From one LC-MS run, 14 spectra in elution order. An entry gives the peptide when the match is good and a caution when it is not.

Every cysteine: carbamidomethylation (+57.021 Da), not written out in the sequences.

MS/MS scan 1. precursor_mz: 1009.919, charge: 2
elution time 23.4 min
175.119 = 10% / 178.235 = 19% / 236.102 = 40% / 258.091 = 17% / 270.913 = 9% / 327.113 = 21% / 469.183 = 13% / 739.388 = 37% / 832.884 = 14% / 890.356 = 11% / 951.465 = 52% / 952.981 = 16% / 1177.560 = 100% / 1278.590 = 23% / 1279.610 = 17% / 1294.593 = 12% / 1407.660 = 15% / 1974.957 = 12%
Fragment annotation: {"175.119": "y1", "739.388": "y6", "951.465": "y8", "1177.560": "y10", "258.091": "int PC"}
Proposed sequence: STS(+79.97)PCQTPEPDNEAHIR [0.50]; else S(+79.97)TSPCQTPEPDNEAHIR [0.25]; else ST(+79.97)SPCQTPEPDNEAHIR [0.10]; else something else [0.15]

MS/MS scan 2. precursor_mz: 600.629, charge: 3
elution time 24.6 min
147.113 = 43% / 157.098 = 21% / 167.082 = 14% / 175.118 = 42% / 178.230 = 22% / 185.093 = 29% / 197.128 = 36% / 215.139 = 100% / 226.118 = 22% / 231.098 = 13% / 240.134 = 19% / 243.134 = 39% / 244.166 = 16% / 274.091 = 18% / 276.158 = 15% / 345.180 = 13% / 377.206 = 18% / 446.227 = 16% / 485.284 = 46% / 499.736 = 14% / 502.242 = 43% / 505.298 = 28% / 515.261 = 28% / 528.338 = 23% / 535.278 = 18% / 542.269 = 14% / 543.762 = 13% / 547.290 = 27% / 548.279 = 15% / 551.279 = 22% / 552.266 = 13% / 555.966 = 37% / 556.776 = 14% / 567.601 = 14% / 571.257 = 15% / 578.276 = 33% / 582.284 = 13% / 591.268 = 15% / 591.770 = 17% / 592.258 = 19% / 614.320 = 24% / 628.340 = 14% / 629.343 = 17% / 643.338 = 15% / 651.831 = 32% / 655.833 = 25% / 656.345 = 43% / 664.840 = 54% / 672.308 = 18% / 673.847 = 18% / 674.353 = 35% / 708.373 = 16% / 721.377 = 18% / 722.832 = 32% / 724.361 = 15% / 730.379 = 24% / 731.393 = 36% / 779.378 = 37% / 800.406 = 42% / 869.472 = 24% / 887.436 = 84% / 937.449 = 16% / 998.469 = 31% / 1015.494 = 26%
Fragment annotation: {"147.113": "y1", "276.158": "y2", "377.206": "y3", "505.298": "y4", "731.393": "y6", "672.308": "y11++", "722.832": "y12++", "779.378": "y13++", "243.134": "b2", "673.847": "y12-H3PO4++", "730.379": "y13-H3PO4++", "215.139": "a2", "345.180": "int TKD", "446.227": "int TTKD"}
Proposed sequence: ELITTKDTS(+79.97)PEKTEK [0.90]

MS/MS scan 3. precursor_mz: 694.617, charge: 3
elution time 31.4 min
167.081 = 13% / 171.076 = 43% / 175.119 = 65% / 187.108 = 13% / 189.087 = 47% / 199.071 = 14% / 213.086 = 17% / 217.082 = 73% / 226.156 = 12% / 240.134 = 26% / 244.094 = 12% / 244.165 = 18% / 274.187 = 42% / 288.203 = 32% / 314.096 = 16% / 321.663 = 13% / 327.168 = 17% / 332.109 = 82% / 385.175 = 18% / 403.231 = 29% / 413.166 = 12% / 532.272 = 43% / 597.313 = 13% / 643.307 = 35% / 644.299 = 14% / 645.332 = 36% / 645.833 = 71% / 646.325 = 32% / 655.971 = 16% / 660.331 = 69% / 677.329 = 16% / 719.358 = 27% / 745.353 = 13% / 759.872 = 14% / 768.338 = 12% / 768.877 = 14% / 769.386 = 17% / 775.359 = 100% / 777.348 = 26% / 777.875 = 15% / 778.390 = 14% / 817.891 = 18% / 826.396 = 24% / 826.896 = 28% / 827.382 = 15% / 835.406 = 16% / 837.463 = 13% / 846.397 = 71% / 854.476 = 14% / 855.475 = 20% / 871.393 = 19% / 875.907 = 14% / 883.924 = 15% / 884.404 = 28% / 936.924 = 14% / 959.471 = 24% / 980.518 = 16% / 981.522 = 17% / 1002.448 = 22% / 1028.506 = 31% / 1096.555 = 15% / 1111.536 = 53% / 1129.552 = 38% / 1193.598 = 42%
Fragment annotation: {"175.119": "y1", "274.187": "y2", "403.231": "y3", "532.272": "y4", "660.331": "y5", "775.359": "y6", "846.397": "y7", "959.471": "y8", "217.082": "b2", "332.109": "b3", "643.307": "y5-NH3", "321.663": "y5-H2O++", "1028.506": "y9-H3PO4", "1129.552": "y10-H3PO4", "777.348": "y13-H3PO4++", "199.071": "b2-H2O", "314.096": "b3-H2O", "413.166": "b4-H2O", "189.087": "a2", "244.094": "int DQ"}
Proposed sequence: TDDVS(+79.97)EKTS(+79.97)LADQEEVR [0.90]; else TDDVS(+79.97)EKT(+79.97)SLADQEEVR [0.05]

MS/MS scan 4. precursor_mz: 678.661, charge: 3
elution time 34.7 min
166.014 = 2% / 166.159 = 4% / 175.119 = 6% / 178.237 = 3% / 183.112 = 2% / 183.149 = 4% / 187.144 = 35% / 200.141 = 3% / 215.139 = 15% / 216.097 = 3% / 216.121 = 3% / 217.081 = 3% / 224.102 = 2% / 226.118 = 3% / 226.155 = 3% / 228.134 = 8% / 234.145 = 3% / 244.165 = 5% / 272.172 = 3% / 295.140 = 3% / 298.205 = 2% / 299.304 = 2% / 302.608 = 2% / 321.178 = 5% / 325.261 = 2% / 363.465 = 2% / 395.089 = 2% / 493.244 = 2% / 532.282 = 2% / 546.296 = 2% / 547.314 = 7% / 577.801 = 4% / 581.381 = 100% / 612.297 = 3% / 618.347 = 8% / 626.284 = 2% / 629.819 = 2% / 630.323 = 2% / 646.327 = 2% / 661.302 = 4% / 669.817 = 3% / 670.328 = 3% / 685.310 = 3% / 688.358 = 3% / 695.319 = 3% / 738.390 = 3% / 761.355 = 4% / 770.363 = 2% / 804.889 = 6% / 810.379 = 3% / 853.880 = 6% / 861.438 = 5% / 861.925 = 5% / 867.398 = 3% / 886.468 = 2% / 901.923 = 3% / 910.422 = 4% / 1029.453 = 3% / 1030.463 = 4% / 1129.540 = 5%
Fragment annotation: {"234.145": "y2", "321.178": "y3", "618.347": "y6", "695.319": "y13++", "853.880": "y16++", "910.422": "y17++", "215.139": "b2", "646.327": "y13-H3PO4++", "804.889": "y16-H3PO4++", "861.438": "y17-H3PO4++", "187.144": "a2"}
Proposed sequence: TLLSETSSQSSKS(+79.97)PSLSSK [0.40]; else TLLSETSSQS(+79.97)SKSPSLSSK [0.15]; else TLLSETS(+79.97)SQSSKSPSLSSK [0.10]; else TLLSETSSQSS(+79.97)KSPSLSSK [0.10]; else something else [0.25]

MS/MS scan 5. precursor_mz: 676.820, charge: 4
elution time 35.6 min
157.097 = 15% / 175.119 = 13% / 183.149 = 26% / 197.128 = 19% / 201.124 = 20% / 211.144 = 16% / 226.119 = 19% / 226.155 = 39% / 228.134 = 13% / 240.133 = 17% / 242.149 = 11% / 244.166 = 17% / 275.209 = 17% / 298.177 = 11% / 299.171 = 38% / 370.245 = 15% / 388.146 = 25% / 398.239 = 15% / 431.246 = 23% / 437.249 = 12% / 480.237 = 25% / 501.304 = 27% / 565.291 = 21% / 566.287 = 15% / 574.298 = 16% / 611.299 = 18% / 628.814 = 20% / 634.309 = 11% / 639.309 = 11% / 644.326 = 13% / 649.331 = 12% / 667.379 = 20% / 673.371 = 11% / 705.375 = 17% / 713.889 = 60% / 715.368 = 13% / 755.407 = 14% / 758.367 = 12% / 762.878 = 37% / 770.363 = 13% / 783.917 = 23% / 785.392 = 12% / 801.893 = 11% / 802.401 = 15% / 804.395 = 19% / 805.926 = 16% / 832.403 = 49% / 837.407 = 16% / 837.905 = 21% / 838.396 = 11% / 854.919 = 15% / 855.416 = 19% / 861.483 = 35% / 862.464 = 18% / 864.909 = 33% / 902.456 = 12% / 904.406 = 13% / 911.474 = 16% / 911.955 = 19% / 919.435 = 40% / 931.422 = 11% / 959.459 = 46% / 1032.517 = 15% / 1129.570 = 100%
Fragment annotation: {"275.209": "y2", "501.304": "y4", "959.459": "y8", "480.237": "y8++", "762.878": "y13++", "242.149": "b3", "299.171": "b4", "398.239": "b5", "785.392": "b9", "667.379": "y6-H3PO4", "861.483": "y8-H3PO4", "431.246": "y8-H3PO4++", "713.889": "y13-H3PO4++", "804.395": "y14-H3PO4++", "854.919": "y15-H3PO4++", "911.474": "y16-H3PO4++", "864.909": "b17-NH3++", "370.245": "a5", "228.134": "int AVG", "388.146": "int TGND", "437.249": "int PPNK", "855.416": "y15-H3PO4++ M+1"}
Proposed sequence: AAVGVTGNDITT(+79.97)PPNKEPPPS(+79.97)PEKK [0.85]; else something else [0.15]

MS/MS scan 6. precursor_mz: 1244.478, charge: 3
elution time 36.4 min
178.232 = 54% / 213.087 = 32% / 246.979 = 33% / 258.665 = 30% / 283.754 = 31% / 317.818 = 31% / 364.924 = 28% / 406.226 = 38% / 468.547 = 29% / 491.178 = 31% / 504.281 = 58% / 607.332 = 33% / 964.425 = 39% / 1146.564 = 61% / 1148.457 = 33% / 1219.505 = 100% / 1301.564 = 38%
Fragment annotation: {"504.281": "y4", "964.425": "y8", "1301.564": "b12", "1148.457": "y10-H3PO4", "1219.505": "y11-H3PO4", "491.178": "int PDYD"}
Proposed sequence: TVSTQHSTESQDNDQPDYDS(+79.97)VAS(+79.97)DEDTDVETR [0.20]; else TVSTQHSTESQDNDQPDY(+79.97)DSVAS(+79.97)DEDTDVETR [0.15]; else TVS(+79.97)TQHSTESQDNDQPDYDSVAS(+79.97)DEDTDVETR [0.05]; else something else [0.60]

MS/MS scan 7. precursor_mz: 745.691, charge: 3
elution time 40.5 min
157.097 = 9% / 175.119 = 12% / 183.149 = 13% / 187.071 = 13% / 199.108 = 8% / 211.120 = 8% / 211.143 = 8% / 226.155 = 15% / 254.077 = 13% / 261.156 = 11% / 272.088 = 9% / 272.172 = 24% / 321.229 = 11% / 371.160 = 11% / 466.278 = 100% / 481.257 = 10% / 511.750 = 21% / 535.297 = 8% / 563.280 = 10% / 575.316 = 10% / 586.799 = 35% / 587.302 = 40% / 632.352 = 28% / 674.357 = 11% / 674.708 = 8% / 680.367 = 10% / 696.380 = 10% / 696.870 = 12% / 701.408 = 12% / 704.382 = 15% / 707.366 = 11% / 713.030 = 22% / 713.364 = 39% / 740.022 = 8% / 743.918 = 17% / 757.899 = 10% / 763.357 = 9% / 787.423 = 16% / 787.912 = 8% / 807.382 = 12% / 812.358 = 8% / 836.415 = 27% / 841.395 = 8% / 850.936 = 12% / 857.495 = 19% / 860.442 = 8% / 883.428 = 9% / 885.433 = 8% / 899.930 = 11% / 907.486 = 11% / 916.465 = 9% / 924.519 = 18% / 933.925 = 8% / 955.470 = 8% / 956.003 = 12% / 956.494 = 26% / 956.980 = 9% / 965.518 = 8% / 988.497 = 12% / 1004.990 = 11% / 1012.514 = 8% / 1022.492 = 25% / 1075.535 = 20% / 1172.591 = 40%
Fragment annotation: {"175.119": "y1", "272.172": "y2", "466.278": "y4", "812.358": "y14++", "226.155": "b2", "933.925": "b17++", "535.297": "y5-H3PO4", "632.352": "y6-H3PO4", "563.280": "y10-H3PO4++", "763.357": "y14-H3PO4++", "899.930": "y17-H3PO4++", "1004.990": "y19-H3PO4++", "321.229": "b3-H2O", "704.382": "b14-H3PO4++", "836.415": "b16-H3PO4++", "713.030": "prec-H3PO4+++", "740.022": "prec-NH3+++", "713.364": "prec-H3PO4+++ M+1"}
Proposed sequence: KPLSVSPSTDGLRS(+79.97)PS(+79.97)PPPR [0.98]

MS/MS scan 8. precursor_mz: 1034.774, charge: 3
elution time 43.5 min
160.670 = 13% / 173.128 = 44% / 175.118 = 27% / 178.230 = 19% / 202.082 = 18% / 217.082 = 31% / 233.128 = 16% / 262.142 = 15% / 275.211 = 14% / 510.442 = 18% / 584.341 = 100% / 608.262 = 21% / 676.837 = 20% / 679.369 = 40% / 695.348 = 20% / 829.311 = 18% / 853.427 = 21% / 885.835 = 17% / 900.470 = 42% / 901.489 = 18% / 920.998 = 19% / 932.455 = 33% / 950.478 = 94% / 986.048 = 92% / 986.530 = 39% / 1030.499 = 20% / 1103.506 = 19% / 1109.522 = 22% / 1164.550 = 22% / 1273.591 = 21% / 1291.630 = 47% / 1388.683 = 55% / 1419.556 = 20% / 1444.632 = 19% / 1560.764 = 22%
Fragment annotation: {"262.142": "y2", "584.341": "y5", "900.470": "y9", "1291.630": "y12", "1388.683": "y13", "202.082": "b3", "1419.556": "b14"}
Proposed sequence: GGSLGCQTETDPDTQS(+79.97)PPYMGATSPPKDK [0.70]; else GGSLGCQTETDPDT(+79.97)QSPPYMGATSPPKDK [0.05]; else GGSLGCQTET(+79.97)DPDTQSPPYMGATSPPKDK [0.05]; else something else [0.20]

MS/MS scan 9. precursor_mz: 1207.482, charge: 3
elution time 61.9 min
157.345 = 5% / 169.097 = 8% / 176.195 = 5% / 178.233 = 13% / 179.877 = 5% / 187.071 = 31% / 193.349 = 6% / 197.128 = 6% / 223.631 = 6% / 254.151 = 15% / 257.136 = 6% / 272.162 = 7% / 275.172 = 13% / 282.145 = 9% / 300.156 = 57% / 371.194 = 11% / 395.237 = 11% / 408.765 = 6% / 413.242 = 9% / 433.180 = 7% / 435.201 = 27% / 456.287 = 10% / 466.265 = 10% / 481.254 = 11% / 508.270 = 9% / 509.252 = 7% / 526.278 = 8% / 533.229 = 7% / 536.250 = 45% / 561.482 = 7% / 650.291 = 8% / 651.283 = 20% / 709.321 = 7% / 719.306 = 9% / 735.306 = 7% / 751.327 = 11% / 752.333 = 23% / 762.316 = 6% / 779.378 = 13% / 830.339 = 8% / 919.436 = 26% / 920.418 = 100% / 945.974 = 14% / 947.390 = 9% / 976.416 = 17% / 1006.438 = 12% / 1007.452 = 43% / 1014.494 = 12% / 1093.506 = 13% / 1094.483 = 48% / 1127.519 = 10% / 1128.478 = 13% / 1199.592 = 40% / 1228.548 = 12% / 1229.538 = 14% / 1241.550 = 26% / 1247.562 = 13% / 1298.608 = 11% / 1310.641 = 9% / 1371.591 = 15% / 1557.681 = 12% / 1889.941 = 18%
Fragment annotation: {"275.172": "y3", "435.201": "y4", "536.250": "y5", "650.291": "y6", "751.327": "y7", "919.436": "y9", "1093.506": "y11", "187.071": "b2", "300.156": "b3", "413.242": "b4", "282.145": "b3-H2O", "395.237": "b4-H2O", "466.265": "b5-H2O", "1127.519": "b10-H2O", "1128.478": "b10-NH3", "1228.548": "b11-H2O", "1229.538": "b11-NH3", "272.162": "a3"}
Proposed sequence: EGILADCEKETCS(+79.97)PVS(+79.97)EGEEFSSPATNTCGAK [0.40]; else EGILADCEKETCSPVSEGEEFS(+79.97)S(+79.97)PATNTCGAK [0.15]; else EGILADCEKETCS(+79.97)PVSEGEEFSS(+79.97)PATNTCGAK [0.10]; else EGILADCEKET(+79.97)CS(+79.97)PVSEGEEFSSPATNTCGAK [0.10]; else something else [0.25]

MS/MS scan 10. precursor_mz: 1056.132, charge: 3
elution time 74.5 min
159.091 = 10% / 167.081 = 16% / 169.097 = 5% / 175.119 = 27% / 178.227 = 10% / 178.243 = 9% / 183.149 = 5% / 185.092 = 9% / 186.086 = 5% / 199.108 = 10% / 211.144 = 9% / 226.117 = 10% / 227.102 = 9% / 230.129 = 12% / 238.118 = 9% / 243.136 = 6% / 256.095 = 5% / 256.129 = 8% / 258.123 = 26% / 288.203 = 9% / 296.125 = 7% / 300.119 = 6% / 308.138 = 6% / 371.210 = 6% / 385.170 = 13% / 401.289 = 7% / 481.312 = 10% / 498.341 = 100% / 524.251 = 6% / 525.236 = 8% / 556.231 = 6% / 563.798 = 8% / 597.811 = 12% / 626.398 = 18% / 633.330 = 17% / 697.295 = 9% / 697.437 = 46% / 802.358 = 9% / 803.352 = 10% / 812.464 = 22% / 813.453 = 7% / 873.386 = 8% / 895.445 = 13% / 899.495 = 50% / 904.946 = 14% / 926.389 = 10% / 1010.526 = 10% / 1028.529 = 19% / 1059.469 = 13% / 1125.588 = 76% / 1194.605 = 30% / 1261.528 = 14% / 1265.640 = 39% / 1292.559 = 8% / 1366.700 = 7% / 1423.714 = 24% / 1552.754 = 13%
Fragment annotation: {"175.119": "y1", "288.203": "y2", "401.289": "y3", "498.341": "y4", "626.398": "y5", "697.437": "y6", "812.464": "y7", "899.495": "y8", "1028.529": "y9", "1125.588": "y10", "258.123": "b2", "371.210": "b3", "803.352": "b7", "1059.469": "b10", "1261.528": "b12", "481.312": "y4-NH3", "1010.526": "y9-H2O", "1194.605": "y11-H3PO4", "597.811": "y11-H3PO4++", "1265.640": "y12-H3PO4", "633.330": "y12-H3PO4++", "1366.700": "y13-H3PO4", "1423.714": "y14-H3PO4", "1552.754": "y15-H3PO4", "230.129": "a2", "167.081": "int PS-H2O", "183.149": "int PL-CO", "185.092": "int PS", "186.086": "int AN", "199.108": "int PE-CO", "211.144": "int PL", "226.117": "int QP", "227.102": "int PE", "238.118": "int PSA-H2O", "256.129": "int PSA", "300.119": "int SDP", "385.170": "int PSAE", "159.091": "imm W"}
Proposed sequence: WALSTEDANASDPSAEGTAS(+79.97)PESDAQPLIR [0.99]

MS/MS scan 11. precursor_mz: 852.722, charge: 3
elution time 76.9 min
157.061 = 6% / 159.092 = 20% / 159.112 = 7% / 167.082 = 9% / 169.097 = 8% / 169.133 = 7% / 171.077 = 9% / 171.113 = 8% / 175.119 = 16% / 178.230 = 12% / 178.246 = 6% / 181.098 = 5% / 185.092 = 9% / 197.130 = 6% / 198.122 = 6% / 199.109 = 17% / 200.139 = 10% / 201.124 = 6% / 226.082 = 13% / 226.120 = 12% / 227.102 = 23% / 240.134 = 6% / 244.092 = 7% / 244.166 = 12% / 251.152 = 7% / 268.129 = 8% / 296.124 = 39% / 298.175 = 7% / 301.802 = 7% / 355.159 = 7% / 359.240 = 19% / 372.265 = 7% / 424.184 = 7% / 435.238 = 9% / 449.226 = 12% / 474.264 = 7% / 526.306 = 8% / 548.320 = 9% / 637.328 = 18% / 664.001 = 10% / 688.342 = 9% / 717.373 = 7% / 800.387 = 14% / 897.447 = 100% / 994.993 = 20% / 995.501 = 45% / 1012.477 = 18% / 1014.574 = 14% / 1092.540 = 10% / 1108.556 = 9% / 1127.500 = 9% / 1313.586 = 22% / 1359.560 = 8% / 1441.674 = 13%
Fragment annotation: {"175.119": "y1", "359.240": "y3", "474.264": "y4", "637.328": "y5", "800.387": "y6", "897.447": "y7", "449.226": "y7++", "1012.477": "y8", "1127.500": "y9", "1313.586": "y10", "1441.674": "y11", "994.993": "y16++", "157.061": "b2-H2O", "244.092": "b3-H3PO4", "169.133": "int PV-CO", "197.130": "int PV", "199.109": "int PE-CO", "201.124": "int VT", "227.102": "int PE", "251.152": "int HL", "298.175": "int PVT", "424.184": "int PYY", "435.238": "int PVTH", "548.320": "int PVTHL", "159.092": "imm W", "995.501": "y16++ M+1"}
Proposed sequence: SSS(+79.97)PEPVTHLKWDDPYYDIAR [0.40]; else SS(+79.97)SPEPVTHLKWDDPYYDIAR [0.35]; else S(+79.97)SSPEPVTHLKWDDPYYDIAR [0.25]

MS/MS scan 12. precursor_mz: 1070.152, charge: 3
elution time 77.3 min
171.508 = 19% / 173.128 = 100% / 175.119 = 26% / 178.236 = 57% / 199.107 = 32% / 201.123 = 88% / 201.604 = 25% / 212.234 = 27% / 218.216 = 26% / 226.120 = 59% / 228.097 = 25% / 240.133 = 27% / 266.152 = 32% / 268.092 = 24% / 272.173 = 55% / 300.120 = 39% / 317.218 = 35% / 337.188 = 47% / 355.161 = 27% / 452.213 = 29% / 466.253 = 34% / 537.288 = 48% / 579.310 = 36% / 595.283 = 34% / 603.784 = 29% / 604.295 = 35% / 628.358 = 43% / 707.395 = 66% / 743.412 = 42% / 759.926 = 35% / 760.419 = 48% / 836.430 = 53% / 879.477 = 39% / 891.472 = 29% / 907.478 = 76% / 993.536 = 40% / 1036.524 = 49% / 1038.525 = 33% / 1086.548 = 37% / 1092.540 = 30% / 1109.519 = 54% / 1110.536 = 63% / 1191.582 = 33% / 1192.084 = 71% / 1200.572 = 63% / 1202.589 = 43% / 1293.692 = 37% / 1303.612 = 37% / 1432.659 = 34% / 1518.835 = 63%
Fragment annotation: {"175.119": "y1", "272.173": "y2", "466.253": "y4", "537.288": "y5", "707.395": "y7", "836.430": "y8", "907.478": "y9", "1036.524": "y10", "201.123": "b2", "173.128": "a2"}
Proposed sequence: SLLPS(+79.97)DPMPSKNIS(+79.97)LSSEEEAEGLAGHPR [0.10]; else SLLPSDPMPS(+79.97)KNIS(+79.97)LSSEEEAEGLAGHPR [0.10]; else SLLPSDPMPSKNIS(+79.97)LSS(+79.97)EEEAEGLAGHPR [0.10]; else SLLPSDPMPSKNIS(+79.97)LS(+79.97)SEEEAEGLAGHPR [0.10]; else something else [0.60]

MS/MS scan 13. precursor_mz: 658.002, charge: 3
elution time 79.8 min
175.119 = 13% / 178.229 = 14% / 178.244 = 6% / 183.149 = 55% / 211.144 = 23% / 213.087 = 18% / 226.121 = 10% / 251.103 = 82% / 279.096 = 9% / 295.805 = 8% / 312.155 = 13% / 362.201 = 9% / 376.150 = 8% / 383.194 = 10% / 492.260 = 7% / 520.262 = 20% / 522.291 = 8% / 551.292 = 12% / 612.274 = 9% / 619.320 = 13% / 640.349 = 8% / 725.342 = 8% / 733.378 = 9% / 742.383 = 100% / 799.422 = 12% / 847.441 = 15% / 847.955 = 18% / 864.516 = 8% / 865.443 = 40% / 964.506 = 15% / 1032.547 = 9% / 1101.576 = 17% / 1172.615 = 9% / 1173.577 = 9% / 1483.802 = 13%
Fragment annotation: {"362.201": "y3", "865.443": "y8", "964.506": "y9", "1101.576": "y10", "551.292": "y10++", "1172.615": "y11", "742.383": "y14++", "847.441": "y16++", "279.096": "b2", "376.150": "b3", "733.378": "y14-H2O++", "251.103": "a2", "183.149": "int PL-CO", "211.144": "int PL", "213.087": "int PD", "312.155": "int PDV", "383.194": "int PDVA", "522.291": "int PLPDV", "619.320": "int PDVAHV"}
Proposed sequence: DYPLPDVAHVTMLSASQK [0.90]

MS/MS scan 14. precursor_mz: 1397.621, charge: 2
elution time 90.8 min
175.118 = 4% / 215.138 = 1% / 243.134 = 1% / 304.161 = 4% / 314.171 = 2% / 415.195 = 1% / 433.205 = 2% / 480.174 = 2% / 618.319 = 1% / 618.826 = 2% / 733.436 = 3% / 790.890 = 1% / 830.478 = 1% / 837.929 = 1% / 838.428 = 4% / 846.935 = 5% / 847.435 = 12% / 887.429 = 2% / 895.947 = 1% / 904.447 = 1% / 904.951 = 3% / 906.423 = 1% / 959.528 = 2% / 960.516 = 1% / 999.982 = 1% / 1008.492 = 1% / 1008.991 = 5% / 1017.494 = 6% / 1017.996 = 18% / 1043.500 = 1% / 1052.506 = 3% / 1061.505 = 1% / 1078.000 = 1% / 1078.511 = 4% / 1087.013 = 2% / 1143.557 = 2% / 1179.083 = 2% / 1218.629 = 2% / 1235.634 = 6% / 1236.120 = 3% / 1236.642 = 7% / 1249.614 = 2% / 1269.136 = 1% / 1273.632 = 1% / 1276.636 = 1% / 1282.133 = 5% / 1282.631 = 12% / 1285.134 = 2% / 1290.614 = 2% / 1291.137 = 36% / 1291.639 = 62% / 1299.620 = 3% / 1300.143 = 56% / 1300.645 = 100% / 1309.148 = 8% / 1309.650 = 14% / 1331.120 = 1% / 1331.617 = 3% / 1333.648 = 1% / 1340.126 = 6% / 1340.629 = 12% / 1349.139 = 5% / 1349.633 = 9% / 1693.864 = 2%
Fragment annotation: {"175.118": "y1", "304.161": "y2", "433.205": "y3", "830.478": "y6", "959.528": "y7", "1235.634": "y9", "846.935": "y13++", "904.447": "y14++", "1017.494": "y16++", "243.134": "b2", "314.171": "b3", "415.195": "y3-H2O", "1218.629": "y9-NH3", "1333.648": "y10-NH3", "837.929": "y13-H2O++", "838.428": "y13-NH3++", "1008.492": "y16-H2O++", "1008.991": "y16-NH3++", "215.138": "a2", "1236.642": "y9 M+1"}
Proposed sequence: ELALS(+79.97)S(+79.97)PEDLTQDFEELKREER [0.90]

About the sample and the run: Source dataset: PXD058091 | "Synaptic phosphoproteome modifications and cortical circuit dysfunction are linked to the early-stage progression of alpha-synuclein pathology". Sample from Mus musculus. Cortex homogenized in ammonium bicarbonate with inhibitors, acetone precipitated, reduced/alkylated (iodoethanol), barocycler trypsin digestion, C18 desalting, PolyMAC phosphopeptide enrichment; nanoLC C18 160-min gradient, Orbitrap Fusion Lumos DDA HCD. The sample: strain: C57; material: sensorimotor cortex homogenate; treatment: monomeric alpha-synuclein (control); time: 3 months post-injection; extract: phosphopeptide enrichment (PolyMAC). Digestion was done with trypsin. Precursors were fragmented using HCD; instrument: Orbitrap Fusion Lumos.